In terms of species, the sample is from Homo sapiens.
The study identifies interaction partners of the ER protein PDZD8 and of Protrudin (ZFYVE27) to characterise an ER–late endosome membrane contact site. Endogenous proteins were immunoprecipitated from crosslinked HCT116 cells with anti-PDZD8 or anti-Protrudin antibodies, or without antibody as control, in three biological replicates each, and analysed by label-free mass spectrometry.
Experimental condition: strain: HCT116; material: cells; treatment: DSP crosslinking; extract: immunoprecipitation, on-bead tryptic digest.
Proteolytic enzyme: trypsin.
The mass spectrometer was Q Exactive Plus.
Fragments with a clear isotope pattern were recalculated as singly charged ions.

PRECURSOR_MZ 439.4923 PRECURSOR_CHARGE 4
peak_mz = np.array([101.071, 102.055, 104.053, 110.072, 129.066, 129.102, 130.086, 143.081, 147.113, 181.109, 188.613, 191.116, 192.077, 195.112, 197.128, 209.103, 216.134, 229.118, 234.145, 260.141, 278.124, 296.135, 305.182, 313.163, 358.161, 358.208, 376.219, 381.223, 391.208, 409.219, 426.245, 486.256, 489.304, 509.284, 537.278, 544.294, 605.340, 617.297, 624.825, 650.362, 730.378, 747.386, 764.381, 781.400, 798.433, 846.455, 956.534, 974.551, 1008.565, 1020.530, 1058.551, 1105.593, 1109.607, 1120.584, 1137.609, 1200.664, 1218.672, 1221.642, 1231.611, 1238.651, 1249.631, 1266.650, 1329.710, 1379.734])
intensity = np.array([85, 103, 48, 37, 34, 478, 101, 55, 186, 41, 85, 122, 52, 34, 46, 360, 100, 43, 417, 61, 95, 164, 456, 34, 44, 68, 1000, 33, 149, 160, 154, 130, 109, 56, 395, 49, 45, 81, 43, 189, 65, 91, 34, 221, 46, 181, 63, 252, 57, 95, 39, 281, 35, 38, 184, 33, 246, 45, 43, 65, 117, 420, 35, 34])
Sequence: AHSIQIMKVEEIAASK
Chance of being right: 99%
Modified residues: none; Monoisotopic mass: 1753.9397 Da; Mass error: +0.2 ppm; Explained intensity: 89%; Protein match: Large ribosomal subunit protein eL20 (RPL18A, Q02543); Species: Homo sapiens
Marked peaks: 101.071 Q immonium, 102.055 E immonium, 104.053 M immonium, 110.072 H immonium, 129.102 y1-H2O, 130.086 y1-NH3, 143.081 internal AA, 147.113 y1, 181.109 a2, 188.613 y4++, 209.103 b2, 216.134 y2-H2O, 229.118 internal VE, 234.145 y2, 260.141 internal MK, 278.124 b3-H2O, 296.135 b3, 305.182 y3, 358.161 internal VEE, 358.208 y4-H2O, 376.219 y4, 381.223 a4, 391.208 b7++, 409.219 b4, 486.256 internal KVEE, 489.304 y5, 509.284 a5, 537.278 b5, 544.294 y10-H2O++, 624.825 b11-H2O++, 650.362 b6, 747.386 y7, 764.381 b7-NH3, 781.400 b7, 846.455 y8, 956.534 y9-H2O, 974.551 y9, 1008.565 b9, 1105.593 y10, 1109.607 a10, 1120.584 b10-NH3, 1137.609 b10, 1200.664 y11-H2O, 1218.672 y11, 1238.651 a11, 1249.631 b11-NH3, 1266.650 b11, 1329.710 y12-NH3, 1379.734 b12